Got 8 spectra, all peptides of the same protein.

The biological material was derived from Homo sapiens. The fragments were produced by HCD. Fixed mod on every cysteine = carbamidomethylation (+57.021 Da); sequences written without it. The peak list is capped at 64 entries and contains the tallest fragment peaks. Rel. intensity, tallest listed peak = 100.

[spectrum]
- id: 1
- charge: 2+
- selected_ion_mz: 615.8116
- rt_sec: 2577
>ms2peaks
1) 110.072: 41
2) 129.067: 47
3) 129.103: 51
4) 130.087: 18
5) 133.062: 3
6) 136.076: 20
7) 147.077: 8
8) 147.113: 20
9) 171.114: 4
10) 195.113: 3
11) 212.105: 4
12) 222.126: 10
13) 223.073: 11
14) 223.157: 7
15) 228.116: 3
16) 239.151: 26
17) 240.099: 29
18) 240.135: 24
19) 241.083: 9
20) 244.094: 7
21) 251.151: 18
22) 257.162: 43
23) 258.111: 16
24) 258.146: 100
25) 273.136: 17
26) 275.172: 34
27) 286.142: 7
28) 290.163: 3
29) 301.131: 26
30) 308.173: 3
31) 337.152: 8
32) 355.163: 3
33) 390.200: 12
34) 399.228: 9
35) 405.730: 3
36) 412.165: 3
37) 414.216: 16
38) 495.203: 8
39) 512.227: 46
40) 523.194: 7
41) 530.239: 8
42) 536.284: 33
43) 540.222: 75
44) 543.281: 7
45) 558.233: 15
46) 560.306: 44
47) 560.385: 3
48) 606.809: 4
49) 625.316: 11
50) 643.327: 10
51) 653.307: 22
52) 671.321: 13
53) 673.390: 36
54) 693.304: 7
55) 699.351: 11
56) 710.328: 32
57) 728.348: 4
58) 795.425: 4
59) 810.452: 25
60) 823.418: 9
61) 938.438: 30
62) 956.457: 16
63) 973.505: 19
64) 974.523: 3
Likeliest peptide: EQYHLGLDQK (0.99)
Ions assigned: y1 at 147.113, y2 at 275.172, y3 at 390.200, y5 at 560.306, y6 at 673.390, y7 at 810.452, y7++ at 405.730, y8 at 973.505, b2 at 258.111, b4 at 558.233, b5 at 671.321, b6 at 728.348, b8 at 956.457, y1-H2O at 129.103, y1-NH3 at 130.087, y2-H2O at 257.162, y2-NH3 at 258.146, y5-NH3 at 543.281, b2-H2O at 240.099, b2-NH3 at 241.083, b4-H2O at 540.222, b5-H2O at 653.307, b6-H2O at 710.328, b7-H2O at 823.418, b8-H2O at 938.438, a4 at 530.239, a5 at 643.327, precursor-H2O++ at 606.809, int(LG) at 171.114, int(HL-CO) at 223.157, int(DQ) at 244.094, int(HL) at 251.151, int(YH-CO) at 273.136, int(GLD) at 286.142, int(YH) at 301.131, int(HLG) at 308.173, int(LGLD) at 399.228, int(YHL) at 414.216, immonium H at 110.072, immonium Y at 136.076

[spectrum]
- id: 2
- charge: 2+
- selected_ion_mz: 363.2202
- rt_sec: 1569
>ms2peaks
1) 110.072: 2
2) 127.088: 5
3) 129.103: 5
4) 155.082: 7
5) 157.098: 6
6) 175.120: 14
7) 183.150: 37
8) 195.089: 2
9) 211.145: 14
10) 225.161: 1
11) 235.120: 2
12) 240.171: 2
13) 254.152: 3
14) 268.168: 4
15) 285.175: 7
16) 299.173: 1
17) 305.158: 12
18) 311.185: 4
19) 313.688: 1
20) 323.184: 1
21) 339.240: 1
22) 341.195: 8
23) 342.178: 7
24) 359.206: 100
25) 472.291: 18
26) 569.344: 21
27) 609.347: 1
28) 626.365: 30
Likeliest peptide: VGPLPSR (0.99)
Ions assigned: y1 at 175.120, y3 at 359.206, y4 at 472.291, y5 at 569.344, y5++ at 285.175, y6 at 626.365, y6++ at 313.688, b2 at 157.098, b3 at 254.152, y3-H2O at 341.195, y3-NH3 at 342.178, a2 at 129.103, int(GP-CO) at 127.088, int(GP) at 155.082, int(PL-CO) at 183.150, int(PL) at 211.145, int(GPL) at 268.168

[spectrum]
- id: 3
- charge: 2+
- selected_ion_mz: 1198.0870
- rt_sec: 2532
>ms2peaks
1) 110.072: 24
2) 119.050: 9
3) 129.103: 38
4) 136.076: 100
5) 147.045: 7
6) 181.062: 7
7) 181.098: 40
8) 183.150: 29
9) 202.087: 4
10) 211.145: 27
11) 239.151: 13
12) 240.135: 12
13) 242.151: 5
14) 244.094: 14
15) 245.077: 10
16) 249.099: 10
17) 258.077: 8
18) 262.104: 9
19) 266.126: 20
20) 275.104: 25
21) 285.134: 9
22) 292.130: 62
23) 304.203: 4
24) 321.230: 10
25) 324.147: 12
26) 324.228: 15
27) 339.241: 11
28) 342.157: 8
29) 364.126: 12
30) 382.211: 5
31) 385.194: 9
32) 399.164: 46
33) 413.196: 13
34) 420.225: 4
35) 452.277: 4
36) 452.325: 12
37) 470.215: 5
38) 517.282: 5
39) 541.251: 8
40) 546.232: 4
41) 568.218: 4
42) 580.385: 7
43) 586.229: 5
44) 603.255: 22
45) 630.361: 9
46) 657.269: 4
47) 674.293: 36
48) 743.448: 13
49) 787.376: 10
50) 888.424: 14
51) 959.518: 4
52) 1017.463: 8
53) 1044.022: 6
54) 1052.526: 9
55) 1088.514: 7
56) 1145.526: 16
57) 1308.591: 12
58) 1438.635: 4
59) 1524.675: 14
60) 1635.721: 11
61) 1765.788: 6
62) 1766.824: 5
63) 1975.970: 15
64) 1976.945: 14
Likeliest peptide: YQKPIIQSEYGAETIAGFHQD (0.99)
Ions assigned: y2 at 262.104, y3 at 399.164, y4 at 546.232, y5 at 603.255, y6 at 674.293, y7 at 787.376, y8 at 888.424, y9 at 1017.463, y10 at 1088.514, y11 at 1145.526, y12 at 1308.591, y14 at 1524.675, y19++ at 1052.526, b2 at 292.130, b3 at 420.225, b4 at 517.282, b5 at 630.361, b6 at 743.448, y2-H2O at 244.094, y2-NH3 at 245.077, y5-NH3 at 586.229, y6-NH3 at 657.269, y19-NH3++ at 1044.022, b2-NH3 at 275.104, int(PI-CO) at 183.150, int(PI) at 211.145, int(IQ) at 242.151, int(HQ) at 266.126, int(FH) at 285.134, int(PII) at 324.228, int(KPI) at 339.241, int(GFH) at 342.157, int(FHQ) at 413.196, int(KPII) at 452.325, int(GFHQ) at 470.215, immonium H at 110.072, immonium Y at 136.076

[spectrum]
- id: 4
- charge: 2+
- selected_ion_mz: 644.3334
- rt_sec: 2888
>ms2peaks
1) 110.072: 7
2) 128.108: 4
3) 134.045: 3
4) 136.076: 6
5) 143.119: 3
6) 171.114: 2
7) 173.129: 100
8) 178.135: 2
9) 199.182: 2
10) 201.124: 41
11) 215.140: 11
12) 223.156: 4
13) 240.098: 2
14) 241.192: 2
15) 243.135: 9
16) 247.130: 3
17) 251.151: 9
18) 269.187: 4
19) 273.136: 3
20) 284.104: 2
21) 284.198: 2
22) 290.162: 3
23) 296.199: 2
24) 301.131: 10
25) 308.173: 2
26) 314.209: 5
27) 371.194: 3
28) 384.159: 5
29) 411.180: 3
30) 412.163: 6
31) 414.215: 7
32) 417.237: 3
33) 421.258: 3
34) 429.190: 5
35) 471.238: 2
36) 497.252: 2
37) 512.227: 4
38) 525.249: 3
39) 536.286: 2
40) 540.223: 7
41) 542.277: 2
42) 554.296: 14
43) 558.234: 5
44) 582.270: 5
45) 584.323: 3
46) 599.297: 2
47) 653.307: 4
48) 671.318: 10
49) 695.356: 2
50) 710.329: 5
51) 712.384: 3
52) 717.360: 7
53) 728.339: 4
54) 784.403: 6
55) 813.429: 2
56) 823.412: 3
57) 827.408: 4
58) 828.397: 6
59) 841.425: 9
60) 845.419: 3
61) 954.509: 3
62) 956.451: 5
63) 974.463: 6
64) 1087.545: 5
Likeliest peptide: SLLEQYHLGLD (0.99)
Ions assigned: y1 at 134.045, y2 at 247.130, y4 at 417.237, y5 at 554.296, y6 at 717.360, y7 at 845.419, y8 at 974.463, y9 at 1087.545, b2 at 201.124, b3 at 314.209, y5-H2O at 536.286, y7-H2O at 827.408, y7-NH3 at 828.397, y8-H2O at 956.451, b3-H2O at 296.199, a2 at 173.129, int(LG-CO) at 143.119, int(LG) at 171.114, int(LE-CO) at 215.140, int(HL-CO) at 223.156, int(LE) at 243.135, int(HL) at 251.151, int(YH-CO) at 273.136, int(LGL) at 284.198, int(YH) at 301.131, int(HLG) at 308.173, int(LEQ) at 371.194, int(YHL) at 414.215, int(HLGL) at 421.258, int(QYH) at 429.190, int(YHLG) at 471.238, int(QYHL) at 542.277, int(EQYH) at 558.234, immonium H at 110.072, immonium Y at 136.076

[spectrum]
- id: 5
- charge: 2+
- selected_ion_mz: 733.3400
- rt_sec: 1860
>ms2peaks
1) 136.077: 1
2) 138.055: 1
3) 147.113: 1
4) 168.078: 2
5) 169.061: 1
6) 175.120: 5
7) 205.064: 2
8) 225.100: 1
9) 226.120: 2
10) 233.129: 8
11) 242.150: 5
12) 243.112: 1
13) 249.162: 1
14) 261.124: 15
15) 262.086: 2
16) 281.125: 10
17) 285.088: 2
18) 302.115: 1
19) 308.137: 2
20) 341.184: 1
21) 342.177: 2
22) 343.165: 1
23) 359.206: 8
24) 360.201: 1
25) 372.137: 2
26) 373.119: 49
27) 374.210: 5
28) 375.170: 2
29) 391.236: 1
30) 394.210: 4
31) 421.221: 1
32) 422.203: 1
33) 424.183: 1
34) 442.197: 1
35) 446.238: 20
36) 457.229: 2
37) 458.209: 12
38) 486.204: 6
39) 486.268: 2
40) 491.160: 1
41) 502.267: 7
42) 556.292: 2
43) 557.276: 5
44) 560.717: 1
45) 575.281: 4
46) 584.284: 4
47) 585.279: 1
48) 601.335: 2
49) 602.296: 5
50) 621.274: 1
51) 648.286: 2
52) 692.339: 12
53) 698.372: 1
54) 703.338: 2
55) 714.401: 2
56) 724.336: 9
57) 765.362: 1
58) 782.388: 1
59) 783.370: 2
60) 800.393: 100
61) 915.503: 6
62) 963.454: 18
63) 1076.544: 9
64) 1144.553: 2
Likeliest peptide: QGGM[+15.9949]LYPQESPSR (0.99)
Ions assigned: y1 at 175.120, y3 at 359.206, y4 at 446.238, y5 at 575.281, y6 at 703.338, y7 at 800.393, y8 at 963.454, y9 at 1076.544, b3 at 243.112, y3-NH3 at 342.177, y5-H2O at 557.276, y6-H2O++ at 343.165, y7-H2O at 782.388, y7-NH3 at 783.370, b2-H2O at 168.078, b2-NH3 at 169.061, b3-H2O at 225.100, b4-H2O at 372.137, b4-NH3 at 373.119, b5-NH3 at 486.204, b6-CH4SO at 602.296, b6-H2O at 648.286, precursor-H2O++ at 724.336, int(GM[+15.9949]) at 205.064, int(PQ) at 226.120, int(YP-CO) at 233.129, int(YP) at 261.124, int(GGM[+15.9949]) at 262.086, int(LYP) at 374.210, int(GGM[+15.9949]L) at 375.170, int(PQES) at 442.197, int(LYPQ) at 502.267, immonium Y at 136.077

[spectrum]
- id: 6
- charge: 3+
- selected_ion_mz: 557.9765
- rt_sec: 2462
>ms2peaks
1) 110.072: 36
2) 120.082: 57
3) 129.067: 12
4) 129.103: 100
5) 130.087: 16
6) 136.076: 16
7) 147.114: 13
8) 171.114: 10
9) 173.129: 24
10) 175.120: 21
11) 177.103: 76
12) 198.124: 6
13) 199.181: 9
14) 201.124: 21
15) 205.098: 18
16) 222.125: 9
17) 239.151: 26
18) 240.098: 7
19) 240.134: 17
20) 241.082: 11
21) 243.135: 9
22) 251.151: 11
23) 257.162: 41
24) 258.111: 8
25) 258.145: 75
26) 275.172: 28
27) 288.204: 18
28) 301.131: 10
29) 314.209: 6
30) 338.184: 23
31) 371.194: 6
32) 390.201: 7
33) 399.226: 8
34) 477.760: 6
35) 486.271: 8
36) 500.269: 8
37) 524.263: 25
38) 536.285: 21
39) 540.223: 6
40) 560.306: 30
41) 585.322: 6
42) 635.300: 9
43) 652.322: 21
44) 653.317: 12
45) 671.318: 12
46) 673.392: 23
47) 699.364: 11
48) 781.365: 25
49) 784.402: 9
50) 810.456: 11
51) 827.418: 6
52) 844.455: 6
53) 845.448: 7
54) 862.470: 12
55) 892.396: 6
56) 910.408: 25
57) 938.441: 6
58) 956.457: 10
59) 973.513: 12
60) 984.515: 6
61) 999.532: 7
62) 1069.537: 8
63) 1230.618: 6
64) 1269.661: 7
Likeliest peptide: KSLLEQYHLGLDQK (0.99)
Ions assigned: y1 at 147.114, y2 at 275.172, y3 at 390.201, y5 at 560.306, y6 at 673.392, y7 at 810.456, y8 at 973.513, y10 at 1230.618, y12+++ at 486.271, b7 at 862.470, b8 at 999.532, b8++ at 500.269, b10++ at 585.322, y1-H2O at 129.103, y1-NH3 at 130.087, y2-H2O at 257.162, y2-NH3 at 258.145, b2-H2O at 198.124, b7-H2O at 844.455, b7-NH3 at 845.448, int(SLL) at 314.209, int(LEQ) at 371.194, int(LGLD) at 399.226, immonium H at 110.072, immonium Y at 136.076

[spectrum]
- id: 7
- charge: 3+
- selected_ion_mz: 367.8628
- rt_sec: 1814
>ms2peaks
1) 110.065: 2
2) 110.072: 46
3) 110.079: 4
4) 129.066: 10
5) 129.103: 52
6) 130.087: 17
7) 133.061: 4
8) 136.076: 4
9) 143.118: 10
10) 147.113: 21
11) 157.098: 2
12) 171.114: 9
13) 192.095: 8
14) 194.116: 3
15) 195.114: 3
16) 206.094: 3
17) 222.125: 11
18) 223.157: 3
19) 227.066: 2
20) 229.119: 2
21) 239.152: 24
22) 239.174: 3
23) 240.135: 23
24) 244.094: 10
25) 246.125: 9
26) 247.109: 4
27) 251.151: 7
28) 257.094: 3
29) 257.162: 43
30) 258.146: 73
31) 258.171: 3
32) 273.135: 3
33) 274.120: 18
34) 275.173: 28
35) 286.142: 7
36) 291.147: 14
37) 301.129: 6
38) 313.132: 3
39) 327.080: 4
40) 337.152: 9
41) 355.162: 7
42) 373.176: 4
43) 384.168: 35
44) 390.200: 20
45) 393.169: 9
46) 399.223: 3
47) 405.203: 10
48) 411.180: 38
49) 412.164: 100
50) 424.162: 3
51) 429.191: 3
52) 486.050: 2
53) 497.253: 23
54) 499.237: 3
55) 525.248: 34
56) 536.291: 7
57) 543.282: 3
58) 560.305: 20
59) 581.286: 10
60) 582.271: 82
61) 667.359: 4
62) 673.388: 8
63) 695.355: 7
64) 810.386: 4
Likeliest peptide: QYHLGLDQK (0.99)
Ions assigned: y1 at 147.113, y2 at 275.173, y3 at 390.200, y5 at 560.305, y6 at 673.388, b3 at 429.191, y1-H2O at 129.103, y1-NH3 at 130.087, y2-H2O at 257.162, y2-NH3 at 258.146, y3-NH3 at 373.176, y5-NH3 at 543.282, b2-H2O at 274.120, b3-H2O at 411.180, b3-NH3 at 412.164, b3-H2O++ at 206.094, b4-NH3 at 525.248, b5-H2O at 581.286, b5-NH3 at 582.271, b5-H2O++ at 291.147, b6-NH3 at 695.355, b7-NH3 at 810.386, b7-H2O++ at 405.203, int(LG-CO) at 143.118, int(LG) at 171.114, int(HL-CO) at 223.157, int(LD) at 229.119, int(DQ) at 244.094, int(HL) at 251.151, int(YH-CO) at 273.135, int(GLD) at 286.142, int(YH) at 301.129, int(LGLD) at 399.223, immonium H at 110.072, immonium Y at 136.076

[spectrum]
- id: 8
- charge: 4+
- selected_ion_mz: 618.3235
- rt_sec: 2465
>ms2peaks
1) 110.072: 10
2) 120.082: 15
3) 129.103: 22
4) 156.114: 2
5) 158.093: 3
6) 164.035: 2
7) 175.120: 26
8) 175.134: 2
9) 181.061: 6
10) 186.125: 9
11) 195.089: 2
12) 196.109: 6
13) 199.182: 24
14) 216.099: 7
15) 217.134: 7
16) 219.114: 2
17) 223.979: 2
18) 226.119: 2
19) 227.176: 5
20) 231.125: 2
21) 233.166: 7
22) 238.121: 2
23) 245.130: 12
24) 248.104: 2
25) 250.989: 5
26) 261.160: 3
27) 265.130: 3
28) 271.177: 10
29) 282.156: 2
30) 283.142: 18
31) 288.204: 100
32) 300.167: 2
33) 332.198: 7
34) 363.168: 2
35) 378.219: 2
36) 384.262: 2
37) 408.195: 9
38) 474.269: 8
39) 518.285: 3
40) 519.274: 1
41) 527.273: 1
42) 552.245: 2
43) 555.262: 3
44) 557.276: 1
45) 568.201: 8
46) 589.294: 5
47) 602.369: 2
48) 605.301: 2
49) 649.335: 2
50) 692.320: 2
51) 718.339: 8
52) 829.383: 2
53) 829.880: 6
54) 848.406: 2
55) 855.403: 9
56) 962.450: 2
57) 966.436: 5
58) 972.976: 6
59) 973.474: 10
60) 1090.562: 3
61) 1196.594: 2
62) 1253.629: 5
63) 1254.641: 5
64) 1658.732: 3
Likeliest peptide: LINGKPFYFHGVNKHEDADIR (0.99)
Ions assigned: y1 at 175.120, y2 at 288.204, y4 at 474.269, y5 at 589.294, y6 at 718.339, y7 at 855.403, y11 at 1253.629, y16++ at 972.976, b2 at 227.176, y1-NH3 at 158.093, y2-NH3 at 271.177, a2 at 199.182, int(GK) at 186.125, int(HG) at 195.089, int(PF-CO) at 217.134, int(PF) at 245.130, int(NGK) at 300.167, int(PFY) at 408.195, int(PFYF) at 555.262, int(PFYFH) at 692.320, immonium H at 110.072, immonium F at 120.082, y16++ M+1 at 973.474, y11 M+1 at 1254.641

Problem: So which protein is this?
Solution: Beta-glucuronidase (GUSB, P08236).

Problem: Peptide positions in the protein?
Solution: QGGMLYPQESPSR (24-36), VGPLPSR (159-165), LINGKPFYFHGVNKHEDADIR (337-357), YQKPIIQSEYGAETIAGFHQD (532-552), KSLLEQYHLGLDQK (563-576), SLLEQYHLGLD (564-574), EQYHLGLDQK (567-576), QYHLGLDQK (568-576).

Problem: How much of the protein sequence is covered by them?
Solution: 76 of 651 residues covered (12%).